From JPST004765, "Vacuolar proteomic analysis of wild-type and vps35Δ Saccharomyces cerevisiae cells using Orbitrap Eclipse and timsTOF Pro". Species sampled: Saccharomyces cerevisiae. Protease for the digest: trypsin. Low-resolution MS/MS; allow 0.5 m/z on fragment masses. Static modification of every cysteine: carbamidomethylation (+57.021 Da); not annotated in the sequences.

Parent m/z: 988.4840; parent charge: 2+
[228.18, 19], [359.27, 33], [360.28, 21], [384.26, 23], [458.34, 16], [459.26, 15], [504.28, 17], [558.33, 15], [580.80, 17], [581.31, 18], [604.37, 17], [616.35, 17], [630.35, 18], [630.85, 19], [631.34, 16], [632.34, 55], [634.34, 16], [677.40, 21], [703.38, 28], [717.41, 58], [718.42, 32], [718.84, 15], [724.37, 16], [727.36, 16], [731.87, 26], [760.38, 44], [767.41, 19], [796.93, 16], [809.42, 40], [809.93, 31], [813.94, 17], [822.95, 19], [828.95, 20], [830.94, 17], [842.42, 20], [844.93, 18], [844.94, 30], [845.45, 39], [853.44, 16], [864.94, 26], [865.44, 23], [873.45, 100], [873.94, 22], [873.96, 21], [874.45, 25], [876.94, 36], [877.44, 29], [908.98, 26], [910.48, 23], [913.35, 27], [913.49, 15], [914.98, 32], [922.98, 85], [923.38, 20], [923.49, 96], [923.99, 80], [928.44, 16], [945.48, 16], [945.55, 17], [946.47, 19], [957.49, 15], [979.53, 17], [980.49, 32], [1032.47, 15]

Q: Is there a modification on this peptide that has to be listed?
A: None to report.

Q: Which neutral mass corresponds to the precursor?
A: Neutral mass: 1974.953 Da; formula: (m/z − 1.00728) × 2.

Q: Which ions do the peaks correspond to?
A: 359.27 y4, 458.34 y5, 604.37 a6, 630.35 y7, 632.34 b6, 703.38 b7, 717.41 y8, 718.42 y8 iso1, 760.38 b8, 809.42 b17++, 873.45 b19++, 874.45 b9, 922.98 b20++, 928.44 b10-NH3, 945.55 b10, 979.53 prec-H2O++, 1032.47 b11

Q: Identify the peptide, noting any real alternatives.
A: DRGTTTAGNASQVSDGVAGVL, probability 99%

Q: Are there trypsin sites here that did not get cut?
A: The enzyme failed to cut after R2, giving a count of 1.